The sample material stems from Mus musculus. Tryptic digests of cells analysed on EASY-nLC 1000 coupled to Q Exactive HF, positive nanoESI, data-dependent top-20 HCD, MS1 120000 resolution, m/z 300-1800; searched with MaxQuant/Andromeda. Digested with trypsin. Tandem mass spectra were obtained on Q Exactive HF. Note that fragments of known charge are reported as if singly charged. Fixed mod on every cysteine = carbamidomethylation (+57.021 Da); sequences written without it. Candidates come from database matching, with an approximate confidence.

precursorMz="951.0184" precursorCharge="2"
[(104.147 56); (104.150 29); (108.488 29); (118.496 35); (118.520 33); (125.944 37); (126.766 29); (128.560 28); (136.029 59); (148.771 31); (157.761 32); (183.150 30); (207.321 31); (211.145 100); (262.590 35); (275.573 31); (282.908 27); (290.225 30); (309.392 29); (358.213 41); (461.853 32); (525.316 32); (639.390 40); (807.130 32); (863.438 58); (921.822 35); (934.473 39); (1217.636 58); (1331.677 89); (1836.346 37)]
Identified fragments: y7 at 863.438, y8 +A at 934.473, y11 +PSV at 1217.636, y12 +N at 1331.677, b2 +IP at 211.145, a2 at 183.150, internal PIF at 358.213
Matches:
- IPIFVNPSVAPYSVQNR (prob. 90%)
Matched intensity: 34%; Backbone bonds with an ion: 5 of 16; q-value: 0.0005; From protein: Nuclear RNA export factor 7 (Nxf7, Q80SZ6); Position in protein: 190-206; Taxon: Mus musculus